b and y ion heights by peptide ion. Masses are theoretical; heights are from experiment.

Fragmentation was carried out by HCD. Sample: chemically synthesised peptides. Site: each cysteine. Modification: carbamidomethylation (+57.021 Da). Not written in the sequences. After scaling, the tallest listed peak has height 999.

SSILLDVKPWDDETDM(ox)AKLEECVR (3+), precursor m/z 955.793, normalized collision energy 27
[
175.071 17 b2
175.119 66 y1
288.155 338 b3
401.239 318 b4
434.218 58 y3
467.245 47 y7²⁺
502.763 14 y8²⁺
514.324 119 b5
563.261 96 y4
576.281 106 y9²⁺
629.350 165 b6
633.794 26 y10²⁺
684.318 102 y11²⁺
692.303 157 y5
728.419 155 b7
748.840 79 y12²⁺
805.387 227 y6
806.353 137 y13²⁺
863.867 31 y14²⁺
931.430 19 b16²⁺
933.482 99 y7
1004.519 63 y8
1005.433 999 y16²⁺
1069.480 419 y17²⁺
1087.538 101 b19²⁺
1119.014 212 y18²⁺
1139.646 19 b10
1151.555 47 y9
1152.059 32 b20²⁺
1176.528 336 y19²⁺
1233.070 206 y20²⁺
1254.673 44 b11
1289.612 126 y21²⁺
1369.700 31 b12
1599.790 18 b14
1714.817 24 b15
]

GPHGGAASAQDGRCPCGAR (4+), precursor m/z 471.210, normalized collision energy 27
[
155.081 7 b2
175.119 20 y1
274.632 19 b7²⁺
280.634 30 y5²⁺
292.140 17 b3
303.178 50 y3
318.148 47 b8²⁺
349.162 10 b4
353.667 61 b9²⁺
360.649 9 y6²⁺
392.838 53 y10³⁺
406.183 6 b5
416.517 14 y11³⁺
417.696 16 b10²⁺
438.700 11 y7²⁺
463.208 26 y4
467.211 480 y8²⁺
475.210 10 b11²⁺
477.220 68 b6
524.724 999 y9²⁺
548.258 167 b7
560.261 50 y5
588.753 887 y10²⁺
624.272 219 y11²⁺
635.290 229 b8
661.786 10 b14²⁺
667.788 107 y12²⁺
703.307 8 y13²⁺
706.327 120 b9
720.292 16 y6
834.385 6 b10
]

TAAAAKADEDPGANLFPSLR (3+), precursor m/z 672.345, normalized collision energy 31
[
173.092 357 b2
175.119 106 y1
236.648 81 y4²⁺
244.129 211 b3
288.203 17 y2
310.182 41 y5²⁺
315.166 114 b4
375.235 43 y3
386.203 93 b5
472.288 999 y4
472.720 38 b10²⁺
514.298 22 b6
521.246 50 b11²⁺
536.301 226 y10²⁺
549.757 200 b12²⁺
619.356 855 y5
642.297 92 b14²⁺
658.336 42 y12²⁺
698.839 98 b15²⁺
700.362 73 b8
732.440 242 y6
815.415 45 y15²⁺
846.483 320 y7
917.520 53 y8
921.971 68 y18²⁺
944.432 359 b10
974.542 88 y9
1071.595 94 y10
1098.506 67 b12
1169.543 64 b13
1283.586 44 b14
]

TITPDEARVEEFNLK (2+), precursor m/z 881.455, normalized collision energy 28
[
147.113 248 y1
215.139 612 b2
260.197 236 y2
316.187 294 b3
374.240 135 y3
521.308 168 y4
553.304 30 y9²⁺
617.825 189 y10²⁺
621.304 31 b11²⁺
650.351 127 y5
694.838 49 b12²⁺
723.865 939 y12²⁺
751.860 106 b13²⁺
774.389 999 y13²⁺
779.393 35 y6
808.402 77 b14²⁺
830.931 86 y14²⁺
878.462 45 y7
983.516 25 b9
1034.563 22 y8
1105.600 81 y9
1112.558 96 b10
1234.643 67 y10
1241.601 182 b11
1349.670 31 y11
1388.669 103 b12
1446.722 469 y12
1502.712 186 b13
1547.770 178 y13
1615.796 124 b14
]

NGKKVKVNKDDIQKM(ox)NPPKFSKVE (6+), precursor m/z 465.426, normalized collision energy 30
[
148.060 920 y1
247.129 186 y2
305.166 301 y5²⁺
311.180 58 y8³⁺
332.882 25 b9³⁺
369.213 55 y6²⁺
371.224 160 b10³⁺
375.224 158 y3
377.750 33 b7²⁺
409.567 152 b11³⁺
417.740 219 y7²⁺
440.904 62 y11³⁺
462.256 985 y4
466.266 999 y8²⁺
489.947 60 b13³⁺
521.285 359 y13³⁺
559.627 120 y14³⁺
581.658 112 b15³⁺
596.805 118 y10²⁺
597.970 78 y15³⁺
609.324 448 y5
613.846 124 b11²⁺
619.672 247 b16³⁺
660.853 142 y11²⁺
670.388 95 b12²⁺
684.374 106 b18³⁺
734.418 86 b13²⁺
737.419 69 y6
798.465 53 b14²⁺
834.472 116 y7
931.525 72 y8
]